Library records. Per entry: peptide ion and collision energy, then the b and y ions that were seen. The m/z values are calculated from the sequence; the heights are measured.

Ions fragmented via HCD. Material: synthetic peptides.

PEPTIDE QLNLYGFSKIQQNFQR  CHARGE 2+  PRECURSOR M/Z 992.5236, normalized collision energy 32
175.119   12 y1, 242.150   24 b2, 303.178   4 y2, 356.193   34 b3, 450.246   6 y3, 469.277   15 b4, 564.289   9 y4, 574.812   3 y9 2+
632.340   3 b5, 648.346   3 y10 2+, 676.857   9 y11 2+, 689.362   3 b6, 692.347   13 y5, 758.389   16 y12 2+, 814.931   12 y13 2+, 820.406   36 y6
836.430   3 b7, 871.952   21 y14 2+, 928.494   16 y15 2+, 933.490   36 y7, 1061.585   19 y8, 1148.617   45 y9, 1164.641   3 b10, 1292.700   3 b11
1295.686   24 y10, 1352.707   100 y11, 1515.770   63 y12, 1628.854   15 y13, 1742.897   15 y14

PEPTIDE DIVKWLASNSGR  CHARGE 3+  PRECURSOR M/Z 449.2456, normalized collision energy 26
175.119   4 y1, 217.111   1 y4 2+, 229.118   31 b2, 232.140   7 y2, 260.627   5 y5 2+, 296.146   2 y6 2+, 319.172   25 y3, 328.187   6 b3
378.226   1 b6 2+, 413.745   2 b7 2+, 433.215   41 y4, 445.728   1 y8 2+, 457.261   3 b8 2+, 509.775   23 y9 2+, 520.247   100 y5, 559.309   47 y10 2+
591.284   53 y6, 642.361   17 b5, 704.369   20 y7, 755.445   22 b6, 826.482   6 b7, 890.448   43 y8

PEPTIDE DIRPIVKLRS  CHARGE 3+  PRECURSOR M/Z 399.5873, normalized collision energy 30
106.050   2 y1, 241.640   8 b4 2+, 252.169   4 y4 2+, 262.151   2 y2, 301.703   5 y5 2+, 375.235   23 y3, 385.219   100 b3, 406.771   5 y7 2+
482.272   2 b4, 503.330   50 y4, 595.356   34 b5, 602.398   54 y5, 694.425   6 b6, 715.482   7 y6, 812.535   2 y7

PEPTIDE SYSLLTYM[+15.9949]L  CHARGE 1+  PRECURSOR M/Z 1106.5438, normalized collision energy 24
279.137   43 y2, 442.201   54 y3, 451.219   22 b4, 543.248   100 y4, 564.303   28 b5, 656.332   61 y5, 665.350   41 b6, 769.416   20 y6
828.414   37 b7, 856.448   19 y7, 975.449   47 b8

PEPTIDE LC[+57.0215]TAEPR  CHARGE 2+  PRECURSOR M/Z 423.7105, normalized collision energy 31
175.119   9 y1, 272.172   66 y2, 274.122   14 b2, 367.169   7 y6 2+, 401.214   7 y3, 472.251   24 y4, 573.299   100 y5, 733.330   40 y6

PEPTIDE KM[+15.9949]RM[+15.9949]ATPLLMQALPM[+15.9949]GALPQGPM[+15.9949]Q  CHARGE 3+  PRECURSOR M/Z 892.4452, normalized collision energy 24
147.076   33 y1, 391.165   33 y3, 448.186   33 y4, 603.314   11 b10 2+, 667.343   11 b11 2+, 673.297   67 y6, 702.862   26 b12 2+, 759.404   59 b13 2+
786.381   7 y7, 857.419   4 y8, 881.448   7 b15 2+, 945.477   19 b17 2+, 1002.019   100 b18 2+, 1114.575   33 b20 2+, 1143.085   33 b21 2+, 1158.528   22 y11
1265.130   30 b23 2+, 1517.800   7 b13

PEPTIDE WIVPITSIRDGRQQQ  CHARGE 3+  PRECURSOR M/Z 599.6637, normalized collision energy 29
147.076   1 y1, 300.171   30 b2, 399.239   4 b3, 594.808   3 y10 2+, 616.316   2 y5, 651.350   3 y11 2+, 699.876   100 y12 2+, 749.410   68 y13 2+
805.952   15 y14 2+

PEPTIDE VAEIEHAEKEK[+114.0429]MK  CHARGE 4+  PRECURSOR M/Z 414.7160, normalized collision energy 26
147.113   4 y1, 171.113   13 b2, 278.153   3 y2, 300.155   1 b3, 372.194   2 y8 3+, 389.218   3 y5 2+, 415.208   8 y9 3+, 452.903   13 y10 3+
453.739   1 y6 2+, 489.258   9 y7 2+, 495.917   16 y11 3+, 519.596   100 y12 3+, 557.787   25 y8 2+, 622.309   32 y9 2+, 649.334   6 y4, 678.851   81 y10 2+
679.341   54 b6, 743.372   18 y11 2+, 750.378   1 b7, 777.429   2 y5, 906.471   2 y6, 977.508   3 y7

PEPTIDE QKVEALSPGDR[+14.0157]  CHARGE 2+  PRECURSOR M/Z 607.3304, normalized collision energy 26
189.135   20 y1, 257.161   14 b2, 356.229   34 b3, 458.236   44 y4, 485.272   6 b4, 543.301   13 y10 2+, 545.268   68 y5, 556.309   2 b5
658.352   43 y6, 669.393   10 b6, 729.389   49 y7, 756.425   7 b7, 858.432   80 y8, 957.500   100 y9, 1025.526   5 b10

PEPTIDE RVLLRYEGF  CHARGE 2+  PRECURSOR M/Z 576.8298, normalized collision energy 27
166.086   100 y1, 223.108   51 y2, 352.150   14 y3, 401.258   76 b6 2+, 465.780   88 b7 2+, 494.290   26 b8 2+